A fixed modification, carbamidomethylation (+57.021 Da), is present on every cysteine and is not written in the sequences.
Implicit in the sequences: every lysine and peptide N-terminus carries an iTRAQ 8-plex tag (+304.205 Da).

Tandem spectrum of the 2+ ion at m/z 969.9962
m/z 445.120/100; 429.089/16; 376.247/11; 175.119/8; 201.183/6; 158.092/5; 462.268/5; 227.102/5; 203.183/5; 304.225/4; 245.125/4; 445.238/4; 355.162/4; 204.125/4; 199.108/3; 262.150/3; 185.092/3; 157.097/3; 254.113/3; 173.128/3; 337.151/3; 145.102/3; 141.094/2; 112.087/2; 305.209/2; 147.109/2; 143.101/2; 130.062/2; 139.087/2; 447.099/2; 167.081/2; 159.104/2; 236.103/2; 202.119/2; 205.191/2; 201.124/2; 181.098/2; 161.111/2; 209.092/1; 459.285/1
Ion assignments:
mz,ion
175.119,y1 +R
262.150,y2 +S
462.268,y4 +TV
376.247,b1 +A
158.092,y1-NH3
245.125,y2-NH3
445.238,y4-NH3
459.285,b2-H2O
112.087,R-NH3 immonium
305.209,intact tag
Matches:
#1 ATPEPSSTLSSDTVSR (prob. 90%)
Chemical formula: C73[13C]7H135N22[15N]O32 | Error: -3.6 ppm | Share of listed intensity explained: 19% | Bond coverage: 4 of 15 | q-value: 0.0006 | Source protein: Coronin-1A (Coro1a, Q91ZN1) | Residues: 417-432

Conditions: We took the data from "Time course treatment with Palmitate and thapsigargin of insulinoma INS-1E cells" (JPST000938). Sampled organism(s): Rattus rattus. Peptides were produced with trypsin as the protease. Precursors were fragmented using HCD; instrument: LTQ Orbitrap Velos.